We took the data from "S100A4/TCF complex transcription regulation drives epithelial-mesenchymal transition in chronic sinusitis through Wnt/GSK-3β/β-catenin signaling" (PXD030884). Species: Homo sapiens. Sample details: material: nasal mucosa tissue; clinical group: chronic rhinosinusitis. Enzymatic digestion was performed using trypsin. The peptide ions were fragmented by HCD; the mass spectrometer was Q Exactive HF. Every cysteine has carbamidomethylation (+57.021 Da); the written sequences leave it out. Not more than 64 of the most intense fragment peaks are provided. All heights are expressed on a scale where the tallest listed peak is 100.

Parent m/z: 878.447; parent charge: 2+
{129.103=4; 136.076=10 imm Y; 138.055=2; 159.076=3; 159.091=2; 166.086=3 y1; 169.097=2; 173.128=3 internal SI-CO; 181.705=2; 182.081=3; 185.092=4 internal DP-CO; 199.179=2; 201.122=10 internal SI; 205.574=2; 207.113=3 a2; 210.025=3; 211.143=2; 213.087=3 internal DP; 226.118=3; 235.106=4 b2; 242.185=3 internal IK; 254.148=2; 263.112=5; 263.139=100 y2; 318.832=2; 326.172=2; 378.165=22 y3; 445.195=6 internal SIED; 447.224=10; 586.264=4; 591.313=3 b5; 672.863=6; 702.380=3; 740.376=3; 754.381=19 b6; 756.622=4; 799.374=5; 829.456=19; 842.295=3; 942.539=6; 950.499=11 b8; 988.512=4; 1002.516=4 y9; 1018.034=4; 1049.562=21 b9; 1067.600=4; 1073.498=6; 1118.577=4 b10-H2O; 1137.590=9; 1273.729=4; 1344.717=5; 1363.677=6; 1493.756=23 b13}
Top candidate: SFIKDYPVVSIEDPF
Confidence in the match: 99%
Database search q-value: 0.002
Precursor neutral mass: 1754.879 Da